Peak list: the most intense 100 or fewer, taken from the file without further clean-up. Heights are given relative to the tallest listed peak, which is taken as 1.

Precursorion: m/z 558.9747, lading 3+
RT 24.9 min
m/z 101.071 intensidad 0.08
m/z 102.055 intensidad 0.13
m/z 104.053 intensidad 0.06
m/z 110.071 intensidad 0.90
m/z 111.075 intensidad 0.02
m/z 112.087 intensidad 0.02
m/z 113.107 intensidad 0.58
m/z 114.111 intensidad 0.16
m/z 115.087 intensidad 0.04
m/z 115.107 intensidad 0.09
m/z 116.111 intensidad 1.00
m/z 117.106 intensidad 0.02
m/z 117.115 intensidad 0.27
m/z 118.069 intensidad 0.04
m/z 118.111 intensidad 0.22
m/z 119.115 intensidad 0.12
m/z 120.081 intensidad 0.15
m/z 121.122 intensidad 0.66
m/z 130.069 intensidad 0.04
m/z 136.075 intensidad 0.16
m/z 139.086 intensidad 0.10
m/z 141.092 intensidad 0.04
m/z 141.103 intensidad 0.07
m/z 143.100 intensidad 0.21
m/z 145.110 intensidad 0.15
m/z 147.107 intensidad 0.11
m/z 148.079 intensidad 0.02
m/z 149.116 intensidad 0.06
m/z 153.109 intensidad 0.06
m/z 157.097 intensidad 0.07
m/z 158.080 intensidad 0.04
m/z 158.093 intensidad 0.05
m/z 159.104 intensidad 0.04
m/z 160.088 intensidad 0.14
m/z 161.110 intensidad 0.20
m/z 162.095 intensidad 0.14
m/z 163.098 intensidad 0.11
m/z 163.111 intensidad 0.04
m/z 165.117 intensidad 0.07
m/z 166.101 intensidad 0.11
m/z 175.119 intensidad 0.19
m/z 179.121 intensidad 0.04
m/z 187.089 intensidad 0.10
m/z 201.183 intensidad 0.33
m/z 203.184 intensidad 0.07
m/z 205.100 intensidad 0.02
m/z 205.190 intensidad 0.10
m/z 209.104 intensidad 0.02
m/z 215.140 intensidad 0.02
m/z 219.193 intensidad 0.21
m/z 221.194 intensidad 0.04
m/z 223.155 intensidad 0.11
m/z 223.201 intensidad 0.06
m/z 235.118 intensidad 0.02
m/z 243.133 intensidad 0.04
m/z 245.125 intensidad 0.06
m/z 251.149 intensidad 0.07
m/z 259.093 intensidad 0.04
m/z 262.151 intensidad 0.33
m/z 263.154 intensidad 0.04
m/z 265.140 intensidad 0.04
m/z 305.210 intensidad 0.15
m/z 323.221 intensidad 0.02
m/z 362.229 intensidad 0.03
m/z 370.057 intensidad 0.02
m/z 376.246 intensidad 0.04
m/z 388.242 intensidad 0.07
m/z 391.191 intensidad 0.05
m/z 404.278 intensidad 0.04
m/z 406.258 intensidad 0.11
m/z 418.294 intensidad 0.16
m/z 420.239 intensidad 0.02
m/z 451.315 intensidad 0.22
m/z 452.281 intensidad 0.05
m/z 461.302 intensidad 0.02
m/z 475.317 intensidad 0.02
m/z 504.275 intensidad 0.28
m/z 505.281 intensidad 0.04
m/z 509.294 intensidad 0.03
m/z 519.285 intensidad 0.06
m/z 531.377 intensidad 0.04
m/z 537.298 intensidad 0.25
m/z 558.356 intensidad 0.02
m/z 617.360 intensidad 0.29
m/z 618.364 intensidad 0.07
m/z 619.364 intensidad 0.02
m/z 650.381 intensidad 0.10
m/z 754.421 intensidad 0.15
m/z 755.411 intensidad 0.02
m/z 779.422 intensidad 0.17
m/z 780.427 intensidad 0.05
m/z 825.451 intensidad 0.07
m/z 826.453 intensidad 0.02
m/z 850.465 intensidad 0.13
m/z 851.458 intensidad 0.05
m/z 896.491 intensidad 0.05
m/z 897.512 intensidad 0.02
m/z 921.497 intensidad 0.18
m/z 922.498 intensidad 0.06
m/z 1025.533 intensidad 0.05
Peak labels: 175.119: y1, 262.151: y2, 391.191: y3, 504.275: y4, 617.360: y5, 754.421: y6, 825.451: y7, 896.491: y8, 1025.533: y9, 406.258: b1, 537.298: b2, 650.381: b3, 779.422: b4, 850.465: b5, 921.497: b6, 158.093: y1-17, 245.125: y2-17, 519.285: b2-18, 209.104: int. AH, 215.140: int. IE-28, 223.155: int. HI-28, 243.133: int. IE, 251.149: int. HI, 102.055: imm E, 104.053: imm M, 110.071: imm H, 112.087: imm R-17, 305.210: cleaved tag, 113.107: reporter, 114.111: reporter, 115.107: reporter, 116.111: reporter, 117.106: reporter, 117.115: reporter, 118.111: reporter, 119.115: reporter, 121.122: reporter, 111.075: imm H iso1, 263.154: y2 iso1, 505.281: y4 iso1, 618.364: y5 iso1, 619.364: y5 iso2, 780.427: b4 iso1, 826.453: y7 iso1, 922.498: b6 iso1
First choice: (itraq8)-TMIEAAHIIESR
Match confidence: very strong, 99%
Not ruled out: none
Modifications: an iTRAQ 8-plex tag on the N-terminus
Chemical formula: C65[13C]7H123N20[15N]O22S
Calculated mass: 1673.9077 Da
Intensity explained: 64%
Cleavages seen: 11 of 11
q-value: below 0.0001
Protein: Aldehyde dehydrogenase 9 family, member A1b (A0A3Q1F7A5)
Location: 101-112
Neutral mass: 1673.902 Da
Residues the ladder does not order: none

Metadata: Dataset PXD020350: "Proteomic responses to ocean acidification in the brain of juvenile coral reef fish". Species: Acanthochromis polyacanthus. Recorded for this sample: material: whole brain; time: juvenile, 5 weeks old; extract: protein, tryptic peptides, SCX fractionated; mixed channels: control and elevated CO2 (short-term, long-term, inter-generational) for sensitive and tolerant parental phenotypes. The enzyme used for digestion was trypsin. Instrument | Q Exactive HF.